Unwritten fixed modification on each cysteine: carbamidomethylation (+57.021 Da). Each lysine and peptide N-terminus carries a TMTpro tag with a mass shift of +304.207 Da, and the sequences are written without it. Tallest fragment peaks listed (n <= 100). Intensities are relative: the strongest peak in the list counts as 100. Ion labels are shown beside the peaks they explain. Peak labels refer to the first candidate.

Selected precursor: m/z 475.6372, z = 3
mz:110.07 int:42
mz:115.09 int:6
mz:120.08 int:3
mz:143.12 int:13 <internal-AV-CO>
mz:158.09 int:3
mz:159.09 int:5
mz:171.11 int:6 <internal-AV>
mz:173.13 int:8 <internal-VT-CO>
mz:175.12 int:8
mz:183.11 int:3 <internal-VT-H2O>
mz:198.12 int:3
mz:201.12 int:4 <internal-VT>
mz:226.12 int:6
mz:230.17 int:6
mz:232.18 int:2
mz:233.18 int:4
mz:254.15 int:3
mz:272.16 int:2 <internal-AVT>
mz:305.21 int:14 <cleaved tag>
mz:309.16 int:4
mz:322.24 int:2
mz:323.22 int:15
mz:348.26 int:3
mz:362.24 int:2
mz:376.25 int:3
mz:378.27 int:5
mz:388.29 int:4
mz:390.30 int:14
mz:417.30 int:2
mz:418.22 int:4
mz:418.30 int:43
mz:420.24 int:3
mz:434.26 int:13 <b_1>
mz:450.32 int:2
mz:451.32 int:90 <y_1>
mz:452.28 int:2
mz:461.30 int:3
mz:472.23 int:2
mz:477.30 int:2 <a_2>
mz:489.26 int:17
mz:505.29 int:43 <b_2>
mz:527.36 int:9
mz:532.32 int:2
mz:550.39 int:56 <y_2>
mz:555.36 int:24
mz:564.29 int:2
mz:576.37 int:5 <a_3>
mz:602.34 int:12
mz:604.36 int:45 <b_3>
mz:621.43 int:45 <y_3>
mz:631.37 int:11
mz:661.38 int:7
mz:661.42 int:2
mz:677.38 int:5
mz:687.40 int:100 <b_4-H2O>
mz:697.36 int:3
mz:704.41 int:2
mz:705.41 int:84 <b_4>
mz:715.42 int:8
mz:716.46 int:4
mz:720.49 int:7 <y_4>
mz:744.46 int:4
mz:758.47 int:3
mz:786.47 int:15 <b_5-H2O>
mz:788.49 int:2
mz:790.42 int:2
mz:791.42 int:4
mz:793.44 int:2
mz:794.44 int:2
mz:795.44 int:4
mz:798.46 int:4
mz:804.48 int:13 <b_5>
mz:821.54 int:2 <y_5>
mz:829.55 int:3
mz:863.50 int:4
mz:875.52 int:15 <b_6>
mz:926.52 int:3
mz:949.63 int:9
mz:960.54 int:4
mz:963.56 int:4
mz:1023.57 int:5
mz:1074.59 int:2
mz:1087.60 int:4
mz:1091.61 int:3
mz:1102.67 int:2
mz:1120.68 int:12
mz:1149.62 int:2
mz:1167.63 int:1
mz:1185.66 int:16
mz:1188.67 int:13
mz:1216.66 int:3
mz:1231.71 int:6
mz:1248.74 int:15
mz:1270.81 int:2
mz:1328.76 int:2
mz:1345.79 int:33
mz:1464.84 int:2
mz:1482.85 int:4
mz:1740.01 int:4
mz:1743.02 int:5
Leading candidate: EAVTVAVK
Estimated confidence: near certain, 99%
PTMs: only the fixed ones | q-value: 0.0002 | Order taken from the database: none

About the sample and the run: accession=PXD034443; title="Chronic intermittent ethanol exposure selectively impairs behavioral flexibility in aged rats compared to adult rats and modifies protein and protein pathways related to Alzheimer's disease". Source species: Rattus norvegicus. Experimental condition: material: hippocampus; time: aged (70 weeks old at start); tmt mix: ethanol gavage and water gavage rats; fraction: 4. Digestion was done with trypsin. Measured on Q Exactive HF.